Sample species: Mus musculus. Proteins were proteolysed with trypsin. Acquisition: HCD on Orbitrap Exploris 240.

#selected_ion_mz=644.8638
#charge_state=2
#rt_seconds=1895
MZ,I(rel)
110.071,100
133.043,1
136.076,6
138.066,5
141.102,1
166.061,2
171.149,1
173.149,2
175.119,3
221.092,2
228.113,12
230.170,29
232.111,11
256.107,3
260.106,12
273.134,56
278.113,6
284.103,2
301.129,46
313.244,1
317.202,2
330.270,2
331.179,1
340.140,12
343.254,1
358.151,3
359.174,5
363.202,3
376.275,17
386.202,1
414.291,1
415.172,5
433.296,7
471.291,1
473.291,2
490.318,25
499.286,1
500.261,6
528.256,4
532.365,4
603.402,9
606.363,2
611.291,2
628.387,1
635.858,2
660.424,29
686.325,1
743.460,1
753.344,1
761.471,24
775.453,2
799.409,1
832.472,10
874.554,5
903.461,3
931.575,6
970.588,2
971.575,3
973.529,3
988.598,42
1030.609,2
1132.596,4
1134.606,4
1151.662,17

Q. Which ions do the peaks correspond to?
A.
m/z 110.071: imm H
m/z 136.076: imm Y
m/z 221.092: internal YG
m/z 230.170: tag ion
m/z 273.134: a2
m/z 278.113: internal YGG
m/z 301.129: b2
m/z 340.140: b3-H2O
m/z 358.151: b3
m/z 376.275: y1
m/z 386.202: internal TGLN
m/z 415.172: b4
m/z 473.291: y2-NH3
m/z 490.318: y2
m/z 500.261: a5
m/z 528.256: b5
m/z 603.402: y3
m/z 611.291: b6-H2O
m/z 635.858: prec-H2O²⁺
m/z 660.424: y4
m/z 686.325: b7
m/z 743.460: y5-H2O
m/z 761.471: y5
m/z 799.409: b8
m/z 874.554: y6
m/z 931.575: y7
m/z 970.588: y8-H2O
m/z 971.575: y8-NH3
m/z 988.598: y8
m/z 1151.662: y9

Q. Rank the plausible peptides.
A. HYGGLTGLNK(+229.16) (confident)

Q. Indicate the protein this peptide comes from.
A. Phosphoglycerate mutase 2 (Pgam2, O70250), residues 91 to 100; the same sequence is also encoded elsewhere (other genes: 1).